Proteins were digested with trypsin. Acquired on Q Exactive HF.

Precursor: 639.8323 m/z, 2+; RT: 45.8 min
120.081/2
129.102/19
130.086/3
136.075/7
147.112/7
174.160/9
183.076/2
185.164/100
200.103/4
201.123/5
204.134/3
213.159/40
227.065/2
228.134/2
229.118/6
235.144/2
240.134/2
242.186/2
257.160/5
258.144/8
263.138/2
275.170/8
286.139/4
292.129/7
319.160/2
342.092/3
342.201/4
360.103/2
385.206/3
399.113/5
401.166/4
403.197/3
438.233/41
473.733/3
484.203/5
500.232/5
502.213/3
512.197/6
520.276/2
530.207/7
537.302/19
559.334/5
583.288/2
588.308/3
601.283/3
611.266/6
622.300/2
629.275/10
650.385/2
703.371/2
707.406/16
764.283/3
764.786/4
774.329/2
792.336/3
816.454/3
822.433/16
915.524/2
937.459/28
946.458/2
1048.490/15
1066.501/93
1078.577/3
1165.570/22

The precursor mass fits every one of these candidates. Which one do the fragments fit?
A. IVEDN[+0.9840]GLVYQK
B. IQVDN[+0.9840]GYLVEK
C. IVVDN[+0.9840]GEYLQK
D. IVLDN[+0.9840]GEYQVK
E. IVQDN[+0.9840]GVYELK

IVEDN[+0.9840]GLVYQK, choice A.

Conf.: confident
Annotated peaks: 129.102 y1-H2O | 130.086 y1-NH3 | 136.075 Y immonium | 147.112 y1 | 185.164 a2 | 201.123 internal VE-CO | 213.159 b2 | 229.118 internal VE | 235.144 internal VY-CO | 257.160 y2-H2O | 258.144 y2-NH3 | 263.138 internal VY | 275.170 y2 | 286.139 internal N[+0.9840]GL | 292.129 internal YQ | 342.092 internal EDN[+0.9840]-H2O | 342.201 b3 | 360.103 internal EDN[+0.9840] | 385.206 internal N[+0.9840]GLV | 401.166 internal DN[+0.9840]GL | 438.233 y3 | 520.276 y4-NH3 | 537.302 y4 | 583.288 y10 2+ | 601.283 a6 | 611.266 b6-H2O | 629.275 b6 | 650.385 y5 | 707.406 y6 | 822.433 y7 | 937.459 y8 | 1048.490 y9-H2O | 1066.501 y9 | 1165.570 y10